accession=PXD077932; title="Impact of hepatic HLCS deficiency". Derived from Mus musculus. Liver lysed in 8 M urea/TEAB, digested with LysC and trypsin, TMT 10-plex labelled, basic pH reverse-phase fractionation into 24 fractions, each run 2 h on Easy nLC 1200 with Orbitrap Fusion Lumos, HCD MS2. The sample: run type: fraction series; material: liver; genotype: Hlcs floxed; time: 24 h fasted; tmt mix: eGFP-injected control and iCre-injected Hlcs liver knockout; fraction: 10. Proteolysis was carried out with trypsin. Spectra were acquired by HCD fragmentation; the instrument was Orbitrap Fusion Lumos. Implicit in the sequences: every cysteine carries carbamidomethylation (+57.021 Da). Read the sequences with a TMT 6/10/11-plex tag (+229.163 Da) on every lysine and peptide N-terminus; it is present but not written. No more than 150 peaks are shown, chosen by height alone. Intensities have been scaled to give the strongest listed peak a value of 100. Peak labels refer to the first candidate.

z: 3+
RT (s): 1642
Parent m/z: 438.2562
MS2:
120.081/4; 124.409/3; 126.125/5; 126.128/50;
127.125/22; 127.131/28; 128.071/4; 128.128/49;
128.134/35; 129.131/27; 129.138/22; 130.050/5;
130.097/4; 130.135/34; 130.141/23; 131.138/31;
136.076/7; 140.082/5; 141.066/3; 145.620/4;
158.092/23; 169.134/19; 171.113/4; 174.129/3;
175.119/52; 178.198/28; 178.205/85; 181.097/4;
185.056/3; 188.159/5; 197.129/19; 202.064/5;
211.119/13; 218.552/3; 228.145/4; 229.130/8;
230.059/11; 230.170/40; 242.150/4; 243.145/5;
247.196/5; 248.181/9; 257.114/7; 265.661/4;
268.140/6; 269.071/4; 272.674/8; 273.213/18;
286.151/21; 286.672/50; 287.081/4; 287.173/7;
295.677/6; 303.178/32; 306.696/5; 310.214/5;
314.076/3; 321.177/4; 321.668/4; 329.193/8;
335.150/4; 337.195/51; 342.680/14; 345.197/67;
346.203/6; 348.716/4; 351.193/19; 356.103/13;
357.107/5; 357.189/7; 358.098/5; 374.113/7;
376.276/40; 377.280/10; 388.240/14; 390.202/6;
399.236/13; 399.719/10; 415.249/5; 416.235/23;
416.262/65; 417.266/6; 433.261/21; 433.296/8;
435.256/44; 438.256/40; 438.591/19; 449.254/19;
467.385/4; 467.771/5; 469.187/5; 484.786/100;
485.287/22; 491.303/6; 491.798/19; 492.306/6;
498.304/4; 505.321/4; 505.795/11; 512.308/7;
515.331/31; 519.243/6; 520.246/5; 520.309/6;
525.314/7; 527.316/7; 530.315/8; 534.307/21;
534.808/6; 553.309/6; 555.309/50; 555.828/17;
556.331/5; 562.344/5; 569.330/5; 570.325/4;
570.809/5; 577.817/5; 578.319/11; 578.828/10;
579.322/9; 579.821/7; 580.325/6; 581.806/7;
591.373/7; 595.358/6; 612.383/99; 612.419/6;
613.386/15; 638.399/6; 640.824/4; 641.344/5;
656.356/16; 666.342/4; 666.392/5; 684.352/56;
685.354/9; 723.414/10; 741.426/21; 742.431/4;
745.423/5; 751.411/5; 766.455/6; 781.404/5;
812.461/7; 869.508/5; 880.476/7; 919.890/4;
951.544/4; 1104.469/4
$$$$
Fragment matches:
175.119: y1
303.178: y3
416.262: y4
515.331: y5
612.383: y6
306.696: y6²⁺
741.426: y7
484.786: y9²⁺
345.197: b1
416.235: b2
286.672: b3²⁺
351.193: b4²⁺
399.719: b5²⁺
449.254: b6²⁺
505.795: b7²⁺
534.307: b8²⁺
158.092: y1-NH3
228.145: y2-H2O
229.130: y2-NH3
286.151: y3-NH3
399.236: y4-NH3
498.304: y5-NH3
595.358: y6-NH3
723.414: y7-H2O
951.544: y9-NH3
555.309: b3-NH3
684.352: b4-NH3
342.680: b4-NH3²⁺
781.404: b5-NH3
880.476: b6-NH3
388.240: a2
438.256: prec³⁺
169.134: int(PV-CO)
171.113: int(IG)
197.129: int(PV)
242.150: int(IGA)
310.214: int(PVI)
357.189: int(ARE)
230.170: whole tag
126.125: tag reporter
126.128: tag reporter
127.125: tag reporter
127.131: tag reporter
128.128: tag reporter
128.134: tag reporter
129.131: tag reporter
129.138: tag reporter
130.135: tag reporter
130.141: tag reporter
131.138: tag reporter
287.173: b3²⁺ M+1
346.203: b1 M+1
417.266: y4 M+1
438.591: prec³⁺ M+1
485.287: y9²⁺ M+1
534.808: b8²⁺ M+1
613.386: y6 M+1
685.354: b4-NH3 M+1
742.431: y7 M+1
Call: DAREPVIGAR [99%]
Modified residues: only the fixed ones
Chemical formula: C53[13C]4H98N17[15N]O17
Calculated mass: 1311.7462 Da
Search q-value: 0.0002
Species: Mus musculus
Measured neutral mass: 1311.747 Da